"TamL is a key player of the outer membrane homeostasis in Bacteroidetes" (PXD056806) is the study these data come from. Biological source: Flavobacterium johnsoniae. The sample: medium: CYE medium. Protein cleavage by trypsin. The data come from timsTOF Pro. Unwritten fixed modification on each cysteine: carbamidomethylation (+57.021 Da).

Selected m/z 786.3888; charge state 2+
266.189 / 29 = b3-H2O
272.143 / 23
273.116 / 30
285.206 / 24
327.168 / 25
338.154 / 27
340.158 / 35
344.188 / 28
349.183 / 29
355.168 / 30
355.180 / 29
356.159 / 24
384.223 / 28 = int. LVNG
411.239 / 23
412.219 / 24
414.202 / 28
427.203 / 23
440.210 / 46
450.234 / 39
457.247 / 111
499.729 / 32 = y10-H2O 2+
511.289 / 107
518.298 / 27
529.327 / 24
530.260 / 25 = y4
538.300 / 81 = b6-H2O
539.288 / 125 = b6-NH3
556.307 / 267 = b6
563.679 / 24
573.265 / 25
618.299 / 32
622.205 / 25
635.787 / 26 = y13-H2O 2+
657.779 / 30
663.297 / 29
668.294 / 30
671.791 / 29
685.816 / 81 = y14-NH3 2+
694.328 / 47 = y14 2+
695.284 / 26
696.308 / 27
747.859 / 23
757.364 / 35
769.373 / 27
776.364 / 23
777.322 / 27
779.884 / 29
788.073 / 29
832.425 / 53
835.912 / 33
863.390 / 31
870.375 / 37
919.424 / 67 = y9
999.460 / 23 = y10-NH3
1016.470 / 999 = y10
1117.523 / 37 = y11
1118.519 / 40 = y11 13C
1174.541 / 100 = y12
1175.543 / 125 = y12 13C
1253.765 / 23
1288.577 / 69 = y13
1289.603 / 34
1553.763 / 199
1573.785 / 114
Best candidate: ALVNGTPGGTSSYGYK, 90%
Molecular formula: C69H106N18O24; Error: +0.2 ppm; Matched intensity: 56%; Cleavages seen: 7 of 15; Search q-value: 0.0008; Protein's organism: Flavobacterium johnsoniae; Measured neutral mass: 1570.763 Da; Cleavage: one end was not made by the enzyme; Order not shown by the fragments: A1-L2, G8-S12, Y13-K16